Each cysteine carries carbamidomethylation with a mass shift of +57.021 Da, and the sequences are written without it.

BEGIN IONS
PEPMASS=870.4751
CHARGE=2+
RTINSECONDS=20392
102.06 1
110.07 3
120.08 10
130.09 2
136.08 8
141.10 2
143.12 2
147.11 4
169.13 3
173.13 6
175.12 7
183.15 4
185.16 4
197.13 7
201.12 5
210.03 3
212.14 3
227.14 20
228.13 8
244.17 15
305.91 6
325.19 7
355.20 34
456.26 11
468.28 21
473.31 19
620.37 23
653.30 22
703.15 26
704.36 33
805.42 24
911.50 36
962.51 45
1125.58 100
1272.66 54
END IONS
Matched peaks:
120.08  imm. F
130.09  y1-NH3
136.08  imm. Y
147.11  y1
227.14  b2
228.13  int(VQ)
244.17  y2
355.20  b3
468.28  b4
473.31  y4
620.37  y5
1272.66  y10
Call: (fo)-VVQLFYDNIFTKPK
Confidence: 85%
Chemical formula: C84H126N18O22; Theoretical neutral mass: 1738.9294 Da; Matched intensity: 38%; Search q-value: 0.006

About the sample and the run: The study covers Homo sapiens and Toxoplasma gondii RH. Recorded for this sample: strain: RH AP2XII-1 mAID / AP2XI-2 mAID; material: infected human foreskin fibroblast cells; genotype: AP2XII-1 and AP2XI-2 conditional double knockdown (auxin-inducible degron); treatment: indole-3-acetic acid (AP2 depletion); time: 48 h; medium: DMEM with 10% fetal bovine serum. The peptides come from proteins digested with trypsin. Analysis was carried out on Q Exactive HF.